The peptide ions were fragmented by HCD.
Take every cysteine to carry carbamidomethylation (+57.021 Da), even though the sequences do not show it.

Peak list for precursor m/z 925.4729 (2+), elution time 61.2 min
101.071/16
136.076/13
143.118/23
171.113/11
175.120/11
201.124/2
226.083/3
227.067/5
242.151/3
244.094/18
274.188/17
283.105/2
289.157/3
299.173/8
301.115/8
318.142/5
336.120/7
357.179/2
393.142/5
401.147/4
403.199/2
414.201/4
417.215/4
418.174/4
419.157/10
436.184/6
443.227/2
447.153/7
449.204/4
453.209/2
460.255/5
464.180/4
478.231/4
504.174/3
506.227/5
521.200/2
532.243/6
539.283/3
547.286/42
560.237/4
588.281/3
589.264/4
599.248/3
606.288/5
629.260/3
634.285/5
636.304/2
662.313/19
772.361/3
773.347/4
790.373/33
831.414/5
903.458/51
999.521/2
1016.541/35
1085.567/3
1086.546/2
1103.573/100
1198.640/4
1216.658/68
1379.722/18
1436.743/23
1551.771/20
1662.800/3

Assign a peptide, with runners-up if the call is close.
GIQDGYLSLLQDSGEVR (99%)

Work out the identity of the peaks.
101.071 (imm(Q)), 136.076 (imm(Y)), 143.118 (a(2)), 171.113 (b(2)), 175.120 (y(1)), 201.124 (int LS), 242.151 (int IQ), 244.094 (int QD), 274.188 (y(2)), 299.173 (b(3)), 301.115 (int QDG), 336.120 (int DGY), 357.179 (int IQD), 414.201 (b(4)), 443.227 (y(4)-NH3), 449.204 (int DGYL), 453.209 (b(5)-H2O), 460.255 (y(4)), 464.180 (int QDGY), 547.286 (y(5)), 606.288 (a(6)), 634.285 (b(6)), 662.313 (y(6)), 772.361 (y(7)-H2O), 773.347 (y(7)-NH3), 790.373 (y(7)), 831.414 (y(15)-H2O^2), 903.458 (y(8)), 999.521 (y(9)-NH3), 1016.541 (y(9)), 1085.567 (y(10)-H2O), 1086.546 (y(10)-NH3), 1103.573 (y(10)), 1198.640 (y(11)-H2O), 1216.658 (y(11)), 1379.722 (y(12)), 1436.743 (y(13)), 1551.771 (y(14)), 1662.800 (y(15)-NH3)